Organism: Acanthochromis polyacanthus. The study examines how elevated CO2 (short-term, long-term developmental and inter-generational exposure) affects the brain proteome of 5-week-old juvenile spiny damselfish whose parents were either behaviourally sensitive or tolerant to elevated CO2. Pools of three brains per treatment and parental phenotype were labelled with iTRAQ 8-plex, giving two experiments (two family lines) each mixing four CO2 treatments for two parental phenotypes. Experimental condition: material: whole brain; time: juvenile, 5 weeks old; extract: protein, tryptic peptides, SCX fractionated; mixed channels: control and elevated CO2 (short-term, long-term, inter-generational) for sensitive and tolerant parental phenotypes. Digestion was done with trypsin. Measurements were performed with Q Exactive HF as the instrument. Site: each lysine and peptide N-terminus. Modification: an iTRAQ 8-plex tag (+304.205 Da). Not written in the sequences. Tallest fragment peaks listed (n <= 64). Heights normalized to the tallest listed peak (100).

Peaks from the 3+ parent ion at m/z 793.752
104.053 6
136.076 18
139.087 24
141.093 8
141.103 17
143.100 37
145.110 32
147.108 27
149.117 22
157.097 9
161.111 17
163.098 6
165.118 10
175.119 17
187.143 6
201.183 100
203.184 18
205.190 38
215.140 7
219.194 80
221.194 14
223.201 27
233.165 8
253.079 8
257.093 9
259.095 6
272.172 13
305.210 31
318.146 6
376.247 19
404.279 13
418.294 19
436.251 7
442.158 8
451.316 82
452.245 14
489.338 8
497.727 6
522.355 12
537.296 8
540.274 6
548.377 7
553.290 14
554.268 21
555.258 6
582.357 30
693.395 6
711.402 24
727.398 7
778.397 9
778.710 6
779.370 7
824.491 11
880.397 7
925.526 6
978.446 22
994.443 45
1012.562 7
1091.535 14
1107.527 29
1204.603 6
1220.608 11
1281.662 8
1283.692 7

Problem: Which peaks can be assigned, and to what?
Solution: y1 +K (451.316) | y2 +M (582.357) | y3 +E (711.402) | y4 +L (824.491) | y5 +T (925.526) | y6 +S (1012.562) | y9^2+ +ILF (693.395) | b1 +M[+15.9949] (452.245) | b2 +T (553.290) | b5 +PDD (880.397) | b6 +N (994.443) | b7 +I (1107.527) | b8 +L (1220.608) | int PDDN (442.158) | immonium M (104.053) | cleaved tag (305.210)

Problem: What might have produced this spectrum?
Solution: {"M[+15.9949]TPDDNILFSTLEMK": 0.99}

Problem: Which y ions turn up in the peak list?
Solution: y1, y2, y3, y4, y5, y6 and y9.

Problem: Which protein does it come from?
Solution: Gamma-aminobutyric acid receptor subunit beta-2 (A0A3Q1GAH5), residues 488 to 502 (not unique: other genes encoding it, 1).